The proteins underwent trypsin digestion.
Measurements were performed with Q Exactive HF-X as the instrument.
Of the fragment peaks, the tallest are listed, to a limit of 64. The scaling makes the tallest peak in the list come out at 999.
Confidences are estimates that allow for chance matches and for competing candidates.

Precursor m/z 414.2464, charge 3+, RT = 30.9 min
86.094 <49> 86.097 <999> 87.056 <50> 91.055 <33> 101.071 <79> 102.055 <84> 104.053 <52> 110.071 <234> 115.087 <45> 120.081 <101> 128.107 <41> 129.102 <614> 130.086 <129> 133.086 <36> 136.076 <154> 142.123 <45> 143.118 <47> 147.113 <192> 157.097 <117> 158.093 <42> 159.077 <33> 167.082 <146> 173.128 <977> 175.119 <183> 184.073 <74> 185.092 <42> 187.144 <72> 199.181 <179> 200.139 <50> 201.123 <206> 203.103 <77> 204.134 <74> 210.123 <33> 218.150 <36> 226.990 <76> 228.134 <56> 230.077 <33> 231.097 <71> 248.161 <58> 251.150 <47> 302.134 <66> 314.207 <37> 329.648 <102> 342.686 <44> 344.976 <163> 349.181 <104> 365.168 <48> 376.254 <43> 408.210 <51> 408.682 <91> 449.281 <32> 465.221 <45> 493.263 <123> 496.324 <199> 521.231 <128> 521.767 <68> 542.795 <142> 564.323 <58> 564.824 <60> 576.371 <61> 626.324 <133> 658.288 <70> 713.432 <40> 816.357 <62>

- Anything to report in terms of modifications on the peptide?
  No.

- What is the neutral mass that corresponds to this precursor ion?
  Neutral mass = 3 × (m/z − 1.00728) = 1239.717 Da.

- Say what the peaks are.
  86.097 = immonium L/I; 129.102 = y1-H2O; 110.071 = immonium H; 147.113 = y1; 130.086 = y1-NH3; 102.055 = immonium E; 187.144 = a2; 302.134 = int(TEA); 576.371 = y5; 564.824 = y10^2+ iso1; 248.161 = y2; 564.323 = y10^2+; 376.254 = y3; 713.432 = y6; 449.281 = y8^2+

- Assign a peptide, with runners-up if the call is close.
  ITEALHSIKTK, probability 0.99

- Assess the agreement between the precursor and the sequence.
  With a calculated m/z of 414.2468, the error comes to -1.1 ppm.